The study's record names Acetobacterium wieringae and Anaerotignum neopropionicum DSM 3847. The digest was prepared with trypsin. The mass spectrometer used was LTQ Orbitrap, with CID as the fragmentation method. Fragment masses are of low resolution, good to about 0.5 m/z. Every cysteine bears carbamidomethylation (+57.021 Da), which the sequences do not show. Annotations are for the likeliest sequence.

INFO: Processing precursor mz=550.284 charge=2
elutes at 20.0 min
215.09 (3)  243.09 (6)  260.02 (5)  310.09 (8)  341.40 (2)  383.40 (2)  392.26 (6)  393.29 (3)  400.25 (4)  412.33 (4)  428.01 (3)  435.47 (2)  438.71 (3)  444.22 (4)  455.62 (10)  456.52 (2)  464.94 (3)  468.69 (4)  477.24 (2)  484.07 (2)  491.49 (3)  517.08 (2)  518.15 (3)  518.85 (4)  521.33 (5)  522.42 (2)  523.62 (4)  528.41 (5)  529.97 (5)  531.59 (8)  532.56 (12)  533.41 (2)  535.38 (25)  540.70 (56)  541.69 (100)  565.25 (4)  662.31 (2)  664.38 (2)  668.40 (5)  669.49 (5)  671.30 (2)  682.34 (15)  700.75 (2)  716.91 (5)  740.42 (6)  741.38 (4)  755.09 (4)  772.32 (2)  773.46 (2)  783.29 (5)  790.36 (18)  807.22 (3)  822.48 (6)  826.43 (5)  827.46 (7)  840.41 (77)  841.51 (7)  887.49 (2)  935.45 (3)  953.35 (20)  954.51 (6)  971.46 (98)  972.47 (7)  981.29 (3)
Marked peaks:
| m/z | ion |
|---|---|
| 310.09 | y2 +YK |
| 535.38 | y4 +PQ |
| 682.34 | y5 +F |
| 840.41 | y7 +GT |
| 971.46 | y8 +M |
| 565.25 | b5 |
| 662.31 | b6 +P |
| 790.36 | b7 +Q |
| 953.35 | b8 +Y |
| 822.48 | y7-H2O |
| 243.09 | b2-NH3 |
| 400.25 | b4-H2O |
| 772.32 | b7-H2O |
| 935.45 | b8-H2O |
| 541.69 | p-H2O++ |
| 841.51 | y7 isotope |
| 972.47 | y8 isotope |
Peptide: KMGTFPQYK
Confidence: 99%
Calculated mass: 1098.5532 Da
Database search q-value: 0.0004
Protein: Aldehyde-alcohol dehydrogenase (adhE, A0A136WFY6)
Location: 776-784
Taxon: Anaerotignum neopropionicum